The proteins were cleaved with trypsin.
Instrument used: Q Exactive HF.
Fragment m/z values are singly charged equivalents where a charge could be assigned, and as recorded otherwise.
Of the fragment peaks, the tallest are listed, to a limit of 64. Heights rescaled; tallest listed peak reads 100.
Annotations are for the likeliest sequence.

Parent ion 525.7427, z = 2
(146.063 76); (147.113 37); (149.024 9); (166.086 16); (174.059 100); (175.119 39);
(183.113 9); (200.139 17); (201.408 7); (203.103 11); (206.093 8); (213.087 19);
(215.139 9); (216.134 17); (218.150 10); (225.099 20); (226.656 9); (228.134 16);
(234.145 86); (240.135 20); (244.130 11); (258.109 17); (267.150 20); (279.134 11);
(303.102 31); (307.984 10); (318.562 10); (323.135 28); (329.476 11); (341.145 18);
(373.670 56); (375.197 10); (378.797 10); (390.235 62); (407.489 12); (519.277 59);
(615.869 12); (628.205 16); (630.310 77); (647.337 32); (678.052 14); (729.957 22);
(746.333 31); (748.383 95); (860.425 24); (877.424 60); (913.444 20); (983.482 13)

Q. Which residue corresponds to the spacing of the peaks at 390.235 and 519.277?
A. Taking the difference yields 129.042, in agreement with glutamate (E), residue mass 129.043.

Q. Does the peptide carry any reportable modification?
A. Yes (acetylation on the N-terminus).

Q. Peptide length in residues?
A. 9 residues in total.

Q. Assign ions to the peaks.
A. 147.113 y1 | 234.145 y2 | 390.235 y4 | 519.277 y5 | 647.337 y6 | 748.383 y7 | 877.424 y8 | 174.059 b1 | 303.102 b2 | 216.134 y2-H2O | 630.310 y6-NH3 | 146.063 a1 | 244.130 int. GVS | 258.109 int. QE

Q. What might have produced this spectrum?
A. (ac)-METQEGVSK, 0.99